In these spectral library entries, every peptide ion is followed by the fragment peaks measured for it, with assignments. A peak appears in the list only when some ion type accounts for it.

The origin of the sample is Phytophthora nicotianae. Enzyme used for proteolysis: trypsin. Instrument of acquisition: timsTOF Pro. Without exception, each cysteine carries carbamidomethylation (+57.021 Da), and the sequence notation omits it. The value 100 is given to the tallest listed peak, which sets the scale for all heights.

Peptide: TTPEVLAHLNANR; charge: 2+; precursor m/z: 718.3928
474.245 2 y4
568.821 1 y10²⁺
724.392 7 y6
795.422 12 y7
849.447 2 b8
908.512 14 y8
1007.590 4 y9
1233.676 85 y11
1334.730 6 y12
1435.766 100 p
Est. probability: 99%